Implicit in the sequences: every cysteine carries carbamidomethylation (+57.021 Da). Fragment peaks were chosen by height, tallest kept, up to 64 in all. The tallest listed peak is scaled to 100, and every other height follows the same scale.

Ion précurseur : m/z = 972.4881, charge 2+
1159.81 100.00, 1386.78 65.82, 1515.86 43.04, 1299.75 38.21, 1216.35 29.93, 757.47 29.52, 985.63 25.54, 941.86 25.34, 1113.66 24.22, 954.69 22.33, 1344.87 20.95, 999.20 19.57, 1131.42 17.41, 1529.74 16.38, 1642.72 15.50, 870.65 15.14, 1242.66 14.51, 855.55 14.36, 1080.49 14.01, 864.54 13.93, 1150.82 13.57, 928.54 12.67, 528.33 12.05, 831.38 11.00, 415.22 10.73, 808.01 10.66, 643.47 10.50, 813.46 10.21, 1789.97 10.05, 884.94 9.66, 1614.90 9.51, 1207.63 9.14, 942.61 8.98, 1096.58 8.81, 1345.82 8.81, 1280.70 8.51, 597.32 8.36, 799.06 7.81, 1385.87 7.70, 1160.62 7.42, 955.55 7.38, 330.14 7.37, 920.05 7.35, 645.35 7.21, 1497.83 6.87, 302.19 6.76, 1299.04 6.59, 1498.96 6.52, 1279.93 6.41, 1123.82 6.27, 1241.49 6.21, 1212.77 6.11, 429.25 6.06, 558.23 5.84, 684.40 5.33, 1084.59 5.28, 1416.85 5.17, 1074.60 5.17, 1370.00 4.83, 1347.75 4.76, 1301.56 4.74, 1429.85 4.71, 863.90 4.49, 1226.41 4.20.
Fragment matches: 415.22 [y3] | 528.33 [y4] | 643.47 [y5] | 757.47 [y6] | 870.65 [y7] | 985.63 [y8] | 1113.66 [y9] | 1242.66 [y10] | 1299.75 [y11] | 1386.78 [y12] | 1515.86 [y13] | 1614.90 [y14] | 808.01 [y14^2] | 864.54 [y15^2] | 330.14 [b3] | 429.25 [b4] | 558.23 [b5] | 645.35 [b6] | 831.38 [b8] | 1074.60 [b10] | 1301.56 [b12] | 1416.85 [b13] | 1529.74 [b14] | 1642.72 [b15] | 1789.97 [b16] | 1096.58 [y9-17] | 1497.83 [y13-18] | 799.06 [y14-18^2] | 855.55 [y15-18^2] | 920.05 [y16-18^2] | 684.40 [b7-18] | 813.46 [b8-18] | 1498.96 [y13-18 isotope]
Matches:
* SELVESGEQDLNDIIFK[+8.0142] (confidence 99%)
PTMs: a heavy SILAC label on K17
Elemental formula: C78[13C]6H134N18[15N]2O32
Share of listed intensity explained: 54%
Bonds covered: 15 of 16
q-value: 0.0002
Protein: Uncharacterized protein (NWMN_0420, A0A0H3K719)
Position in protein: 70-86
Species: Staphylococcus aureus
Neutral mass: 1942.962 Da
Order taken from the database: S1-E2

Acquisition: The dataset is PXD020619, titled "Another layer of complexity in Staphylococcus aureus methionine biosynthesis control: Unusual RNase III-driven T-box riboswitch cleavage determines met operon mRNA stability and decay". The material is from Staphylococcus aureus subsp. aureus str. Newman. Recorded for this sample: strain: Newman; material: cells; medium: chemically defined medium without methionine; treatment: methionine addition after methionine deprivation; dose: 10 mM methionine. Digestion was done with trypsin. Fragments were measured at unit resolution, so match them within 0.5 m/z.